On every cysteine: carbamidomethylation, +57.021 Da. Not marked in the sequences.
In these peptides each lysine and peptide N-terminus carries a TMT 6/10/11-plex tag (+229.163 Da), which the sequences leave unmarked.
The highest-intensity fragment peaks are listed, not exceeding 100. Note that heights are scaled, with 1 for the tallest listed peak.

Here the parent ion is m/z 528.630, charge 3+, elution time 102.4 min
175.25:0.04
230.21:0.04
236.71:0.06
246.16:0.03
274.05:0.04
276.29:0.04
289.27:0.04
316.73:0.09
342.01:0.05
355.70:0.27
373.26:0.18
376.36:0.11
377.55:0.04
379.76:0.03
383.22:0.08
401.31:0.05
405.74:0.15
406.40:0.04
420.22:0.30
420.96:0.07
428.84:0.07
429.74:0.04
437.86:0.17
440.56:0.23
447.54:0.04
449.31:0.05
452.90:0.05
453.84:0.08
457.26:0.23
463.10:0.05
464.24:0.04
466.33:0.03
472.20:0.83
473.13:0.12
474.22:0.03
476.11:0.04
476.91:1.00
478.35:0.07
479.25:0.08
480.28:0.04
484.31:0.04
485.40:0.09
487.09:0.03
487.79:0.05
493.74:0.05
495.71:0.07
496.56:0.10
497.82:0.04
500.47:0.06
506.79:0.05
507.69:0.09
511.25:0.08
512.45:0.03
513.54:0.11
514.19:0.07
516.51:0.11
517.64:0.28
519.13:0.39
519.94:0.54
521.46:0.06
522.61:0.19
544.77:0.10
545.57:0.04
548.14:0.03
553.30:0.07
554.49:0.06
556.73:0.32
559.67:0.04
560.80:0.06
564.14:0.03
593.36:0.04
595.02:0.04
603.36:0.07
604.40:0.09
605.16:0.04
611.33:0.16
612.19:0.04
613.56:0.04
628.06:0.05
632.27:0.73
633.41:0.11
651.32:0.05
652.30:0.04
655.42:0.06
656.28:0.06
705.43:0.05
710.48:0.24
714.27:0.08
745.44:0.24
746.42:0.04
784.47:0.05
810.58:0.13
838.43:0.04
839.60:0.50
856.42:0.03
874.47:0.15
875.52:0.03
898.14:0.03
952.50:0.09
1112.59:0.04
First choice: NIPGVELCPVTR 99%
PTMs: only the fixed ones
Formula: C66[13C]4H119N18[15N]O20S
Calculated monoisotopic mass: 1582.8704 Da
Explained intensity: 53%
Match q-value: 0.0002
Protein: 60S ribosomal protein L4-B (PAPYR_3199, A0ABQ8UQ40)
Protein positions: 809-820
Protein's organism: Paratrimastix pyriformis
Neutral mass: 1582.868 Da
Stretches of unproven order: N1-I2, P3-G4, P9-T11
Assigned peaks: y5²⁺ (316.73) | b5²⁺ (355.70) | y6²⁺ (373.26) | b6²⁺ (420.22) | y7²⁺ (437.86) | b2 (457.26) | y4 (472.20) | y4+i (473.13) | b7²⁺ (476.91) | prec-H2O³⁺ (522.61) | b8²⁺ (556.73) | b4-H2O (593.36) | b4 (611.33) | b4+i (612.19) | y5 (632.27) | y5+i (633.41) | b11²⁺ (705.43) | b5 (710.48) | y6 (745.44) | y6+i (746.42) | b6 (839.60) | y7 (874.47) | y7+i (875.52) | b7 (952.50) | b8 (1112.59)

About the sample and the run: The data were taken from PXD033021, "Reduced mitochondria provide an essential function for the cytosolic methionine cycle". The sample material stems from Paratrimastix pyriformis. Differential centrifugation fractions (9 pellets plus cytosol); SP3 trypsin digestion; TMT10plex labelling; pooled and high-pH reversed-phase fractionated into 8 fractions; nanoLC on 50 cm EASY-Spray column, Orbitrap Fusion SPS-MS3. Sample details: material: cells; tmt channels: differential centrifugation subcellular fractions (LOPIT). Proteins were subjected to digestion with trypsin. Note that the data were acquired on Orbitrap Fusion with CID fragmentation. The fragment scans are low resolution (about ±0.5 m/z).